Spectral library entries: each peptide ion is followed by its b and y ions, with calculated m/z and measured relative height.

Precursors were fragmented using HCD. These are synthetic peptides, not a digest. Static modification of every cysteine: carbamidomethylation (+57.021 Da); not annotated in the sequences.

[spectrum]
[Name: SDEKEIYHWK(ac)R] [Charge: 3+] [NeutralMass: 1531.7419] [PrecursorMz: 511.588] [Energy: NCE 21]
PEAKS
175.119:0.08 "y1"
203.066:0.32 "b2"
332.109:0.05 "b3"
334.685:0.45 "y4 2+"
345.224:0.13 "y2"
416.217:0.05 "y5 2+"
472.759:0.26 "y6 2+"
501.730:0.76 "b8 2+"
531.304:0.79 "y3"
537.280:0.45 "y7 2+"
589.246:0.08 "b5"
601.327:0.76 "y8 2+"
665.849:1.00 "y9 2+"
668.363:0.16 "y4"
702.330:0.18 "b6"
723.362:0.08 "y10 2+"
865.394:0.24 "b7"

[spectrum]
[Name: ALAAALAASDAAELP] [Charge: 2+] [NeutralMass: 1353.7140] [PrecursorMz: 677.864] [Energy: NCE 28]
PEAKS
116.071:1.00 "y1"
185.128:0.14 "b2"
229.155:0.28 "y2"
256.166:0.08 "b3"
327.203:0.14 "b4"
398.240:0.18 "b5"
511.324:0.20 "b6"
582.361:0.25 "b7"
653.398:0.17 "b8"
740.430:0.07 "b9"
855.457:0.07 "b10"
926.494:0.23 "b11"
997.531:0.30 "b12"
1126.574:0.40 "b13"
1239.658:0.07 "b14"

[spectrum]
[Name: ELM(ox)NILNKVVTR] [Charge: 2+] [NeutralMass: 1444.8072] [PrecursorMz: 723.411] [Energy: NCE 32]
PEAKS
175.119:0.17 "y1"
243.134:0.09 "b2"
276.167:0.14 "y2"
375.235:0.20 "y3"
390.169:0.13 "b3"
471.808:0.03 "y8 2+"
474.303:0.21 "y4"
504.212:0.07 "b4"
528.830:0.09 "y9 2+"
602.348:0.23 "y10 2+"
617.296:0.08 "b5"
658.890:0.07 "y11 2+"
716.441:0.45 "y6"
730.380:0.02 "b6"
829.525:1.00 "y7"
942.609:0.21 "y8"
1056.652:0.41 "y9"
1071.587:0.02 "b9"
1203.688:0.06 "y10"

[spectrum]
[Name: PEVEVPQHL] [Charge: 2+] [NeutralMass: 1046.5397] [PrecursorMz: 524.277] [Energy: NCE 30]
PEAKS
132.102:0.45 "y1"
227.103:1.00 "b2"
269.161:0.51 "y2"
326.171:0.29 "b3"
397.219:0.02 "y3"
411.229:0.03 "y7 2+"
455.214:0.31 "b4"
458.730:0.14 "b8 2+"
494.272:0.97 "y4"
554.282:0.27 "b5"
593.341:0.27 "y5"
651.335:0.04 "b6"
722.383:0.23 "y6"
779.393:0.11 "b7"
821.452:0.49 "y7"
950.494:0.23 "y8"

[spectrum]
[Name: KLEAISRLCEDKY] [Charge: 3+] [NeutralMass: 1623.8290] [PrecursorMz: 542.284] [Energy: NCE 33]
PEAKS
182.081:1.00 "y1"
242.186:0.46 "b2"
310.176:0.54 "y2"
371.229:0.15 "b3"
425.203:0.23 "y3"
442.266:0.08 "b4"
536.303:0.23 "b9 2+"
555.350:0.08 "b5"
592.292:0.31 "y9 2+"
600.824:0.23 "b10 2+"
627.811:0.46 "y10 2+"
658.337:1.00 "b11 2+"
692.332:1.00 "y11 2+"
722.385:0.23 "b12 2+"
748.874:0.85 "y12 2+"
1070.494:0.15 "y8"

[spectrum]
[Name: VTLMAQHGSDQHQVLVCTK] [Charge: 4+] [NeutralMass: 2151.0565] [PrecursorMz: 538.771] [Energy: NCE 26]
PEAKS
147.113:0.03 "y1"
201.123:0.21 "b2"
408.191:0.05 "y3"
492.768:0.04 "y8 2+"
503.581:0.04 "y13 3+"
507.260:0.03 "y4"
546.267:0.01 "y14 3+"
556.798:0.10 "y9 2+"
569.946:0.18 "y15 3+"
613.626:0.39 "y16 3+"
651.321:1.00 "y17 3+"
653.304:0.03 "b12 2+"
657.827:0.02 "y11 2+"
685.003:0.70 "y18 3+"
686.338:0.20 "y12 2+"
719.412:0.11 "y6"
754.867:0.13 "y13 2+"
818.897:0.02 "y14 2+"
847.471:0.06 "y7"
854.415:0.13 "y15 2+"
919.935:0.09 "y16 2+"

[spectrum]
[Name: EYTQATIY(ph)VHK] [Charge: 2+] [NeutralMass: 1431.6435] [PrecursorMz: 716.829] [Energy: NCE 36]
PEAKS
147.113:0.19 "y1"
284.172:0.99 "y2"
293.113:0.41 "b2"
370.181:0.02 "y5 2+"
383.240:0.36 "y3"
394.161:0.08 "b3"
420.704:0.02 "y6 2+"
593.257:0.12 "b5"
626.270:0.81 "y4"
694.304:0.16 "b6"
739.354:0.49 "y5"
840.402:1.00 "y6"
911.439:0.84 "y7"
1140.545:0.15 "y9"

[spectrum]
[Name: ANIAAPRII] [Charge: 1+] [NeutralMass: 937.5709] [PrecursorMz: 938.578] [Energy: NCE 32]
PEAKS
186.087:0.46 "b2"
299.171:0.93 "b3"
370.208:0.95 "b4"
441.246:0.37 "b5"
498.340:0.85 "y4"
569.377:0.29 "y5"
640.414:0.20 "y6"
694.399:1.00 "b7"
753.498:0.15 "y7"
807.484:0.32 "b8"